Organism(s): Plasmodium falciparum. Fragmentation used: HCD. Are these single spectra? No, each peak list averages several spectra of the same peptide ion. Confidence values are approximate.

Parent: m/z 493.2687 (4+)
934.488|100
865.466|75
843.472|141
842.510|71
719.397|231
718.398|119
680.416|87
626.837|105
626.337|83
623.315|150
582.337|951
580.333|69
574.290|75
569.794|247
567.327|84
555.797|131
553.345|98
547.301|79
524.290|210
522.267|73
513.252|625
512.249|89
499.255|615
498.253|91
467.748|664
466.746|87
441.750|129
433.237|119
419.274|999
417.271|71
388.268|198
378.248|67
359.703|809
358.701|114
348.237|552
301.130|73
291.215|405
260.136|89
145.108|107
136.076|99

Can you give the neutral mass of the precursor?
Multiplying (m/z − 1.00728) by 4 gives a neutral mass of 1969.046 Da.

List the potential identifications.
[+144.1021]-DK[+144.1021]ADFC[+57.0215]IIHYAGK[+144.1021]
Certainty: 0.99

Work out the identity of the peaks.
  291.22 y1 +K[+144.1021]
  348.24 y2 +G
  419.27 y3 +A
  582.34 y4 +Y
  719.40 y5 +H
  626.84 y9++
  260.14 b1 +[+144.1021]-D
  718.40 b4 +K[+144.1021]AD
  359.70 b4++
  865.47 b5 +F
  433.24 b5++
  513.25 b6++ +C[+57.0215]
  569.79 b7++ +I
  626.34 b8++ +I
  301.13 internal HY
  136.08 imm(Y)
  145.11 cleaved tag

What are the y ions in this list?
y1, y2, y3, y4, y5 and y9.

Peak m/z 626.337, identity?
m/z 626.337 is assigned as b8++, that is, the first 8 residues (DKADFCII), charge 2+.

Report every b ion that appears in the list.
b1, b4, b5, b6, b7 and b8.